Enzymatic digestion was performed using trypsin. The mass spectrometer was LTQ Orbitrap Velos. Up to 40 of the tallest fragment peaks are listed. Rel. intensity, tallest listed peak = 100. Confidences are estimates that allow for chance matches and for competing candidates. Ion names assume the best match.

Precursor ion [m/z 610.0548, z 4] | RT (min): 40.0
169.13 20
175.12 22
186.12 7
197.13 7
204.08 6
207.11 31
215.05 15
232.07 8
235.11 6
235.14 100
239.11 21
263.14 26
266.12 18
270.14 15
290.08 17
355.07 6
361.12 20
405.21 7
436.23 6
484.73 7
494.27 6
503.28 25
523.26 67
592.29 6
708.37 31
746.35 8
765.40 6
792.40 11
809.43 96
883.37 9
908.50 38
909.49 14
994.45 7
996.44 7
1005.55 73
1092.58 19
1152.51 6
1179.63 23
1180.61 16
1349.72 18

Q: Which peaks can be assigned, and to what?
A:
* 169.13 = int PV-CO
* 175.12 = y1+
* 197.13 = int PV
* 204.08 = int AC(+57.02)-CO
* 207.11 = int YA-CO
* 232.07 = int AC(+57.02)
* 235.11 = int YA
* 235.14 = a2+
* 239.11 = int TH
* 263.14 = b2+
* 266.12 = int HQ
* 290.08 = int C(+57.02)E
* 361.12 = int AC(+57.02)E
* 405.21 = y6++
* 436.23 = y3+
* 494.27 = y8-H2O++
* 503.28 = y8++
* 523.26 = y4+
* 708.37 = y5+
* 792.40 = y6-NH3+
* 809.43 = y6+
* 908.50 = y7+
* 1005.55 = y8+
* 1092.58 = y9+
* 1179.63 = y10+
* 1349.72 = y12+

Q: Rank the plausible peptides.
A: {"VYAC(+57.02)EVTHQGLSSPVTK(+57.02)SFNR": 0.90}

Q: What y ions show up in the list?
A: y1, y3, y4, y5, y6, y7, y8, y9, y10 and y12.

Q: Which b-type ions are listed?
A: b2.

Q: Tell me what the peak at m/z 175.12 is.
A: Ion y1+ is the peak at m/z 175.12: the last residue (R), charge 1+.